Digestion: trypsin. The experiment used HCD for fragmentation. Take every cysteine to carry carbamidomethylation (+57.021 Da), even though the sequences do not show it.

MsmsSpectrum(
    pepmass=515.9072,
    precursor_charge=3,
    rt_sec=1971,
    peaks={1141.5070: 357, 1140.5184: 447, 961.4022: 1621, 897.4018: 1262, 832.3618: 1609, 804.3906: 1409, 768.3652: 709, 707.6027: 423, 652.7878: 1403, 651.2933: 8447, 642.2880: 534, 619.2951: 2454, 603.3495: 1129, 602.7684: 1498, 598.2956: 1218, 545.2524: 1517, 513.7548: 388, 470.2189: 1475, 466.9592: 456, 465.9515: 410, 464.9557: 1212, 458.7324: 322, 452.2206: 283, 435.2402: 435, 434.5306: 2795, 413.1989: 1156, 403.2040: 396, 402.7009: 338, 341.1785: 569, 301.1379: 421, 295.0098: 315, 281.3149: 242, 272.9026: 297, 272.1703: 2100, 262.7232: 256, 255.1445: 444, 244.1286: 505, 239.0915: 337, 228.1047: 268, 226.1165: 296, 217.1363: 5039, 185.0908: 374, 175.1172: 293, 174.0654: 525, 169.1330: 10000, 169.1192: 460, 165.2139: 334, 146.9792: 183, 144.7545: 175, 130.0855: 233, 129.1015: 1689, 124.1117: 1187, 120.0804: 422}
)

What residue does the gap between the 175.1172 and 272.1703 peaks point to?
The peaks are 97.0531 apart, matching proline (P) with residue mass 97.0528.

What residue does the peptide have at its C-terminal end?
Residue: arginine (R).

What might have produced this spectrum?
* LMPDKESM(ox)YYPR [near certain, 99%]

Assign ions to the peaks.
y1 at 175.1172, y2 at 272.1703, y4 at 598.2956, y6 at 832.3618, y7 at 961.4022, y8++ at 545.2524, y9++ at 602.7684, y10++ at 651.2933, y10+++ at 434.5306, y2-NH3 at 255.1445, y6-CH4SO at 768.3652, y7-CH4SO at 897.4018, y10-CH4SO++ at 619.2951, y10-H2O++ at 642.2880, a2 at 217.1363, internal PDK at 341.1785, internal PDKE at 470.2189